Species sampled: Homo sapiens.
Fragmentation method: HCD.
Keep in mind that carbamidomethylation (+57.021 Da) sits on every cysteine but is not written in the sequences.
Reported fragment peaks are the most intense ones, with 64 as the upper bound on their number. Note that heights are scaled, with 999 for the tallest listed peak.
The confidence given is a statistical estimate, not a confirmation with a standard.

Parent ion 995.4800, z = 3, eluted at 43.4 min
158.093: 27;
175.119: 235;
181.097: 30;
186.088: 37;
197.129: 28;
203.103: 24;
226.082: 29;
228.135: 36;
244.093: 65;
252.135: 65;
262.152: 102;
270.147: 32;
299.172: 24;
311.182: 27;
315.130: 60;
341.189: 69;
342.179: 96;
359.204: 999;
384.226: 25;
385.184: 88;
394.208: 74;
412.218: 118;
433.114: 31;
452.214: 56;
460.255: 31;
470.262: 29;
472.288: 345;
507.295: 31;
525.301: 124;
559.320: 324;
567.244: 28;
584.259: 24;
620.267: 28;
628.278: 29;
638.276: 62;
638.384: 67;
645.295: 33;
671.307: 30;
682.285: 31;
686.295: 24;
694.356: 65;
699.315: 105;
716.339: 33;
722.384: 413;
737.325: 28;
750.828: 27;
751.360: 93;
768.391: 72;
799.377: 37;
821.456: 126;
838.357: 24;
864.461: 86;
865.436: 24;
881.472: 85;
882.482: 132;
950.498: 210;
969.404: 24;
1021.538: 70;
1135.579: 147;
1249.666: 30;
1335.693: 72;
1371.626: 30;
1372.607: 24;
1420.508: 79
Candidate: VGNNPYATTEGNSTELSINAEVYSLPSR via the M+1 peak
How sure: 50%
Lower-ranked matches: VGNNPYATTEGN(+0.98)STELSINAEVYSLPSR (confidence 40%)
Protein's organism: Homo sapiens
Fragment annotation for the first candidate:
* 158.093 = y(1)-NH3
* 175.119 = y(1)
* 186.088 = internal NA
* 203.103 = internal TT
* 228.135 = y(4)-NH3++
* 262.152 = y(2)
* 299.172 = internal INA
* 315.130 = internal NAE
* 342.179 = y(3)-NH3
* 359.204 = y(3)
* 385.184 = b(4)
* 472.288 = y(4)
* 559.320 = y(5)
* 628.278 = b(6)-NH3
* 645.295 = b(6)
* 699.315 = b(7)-NH3
* 716.339 = b(7)
* 722.384 = y(6)
* 799.377 = b(8)-H2O
* 821.456 = y(7)
* 950.498 = y(8)
* 1021.538 = y(9)
* 1135.579 = y(10)
* 1335.693 = y(12)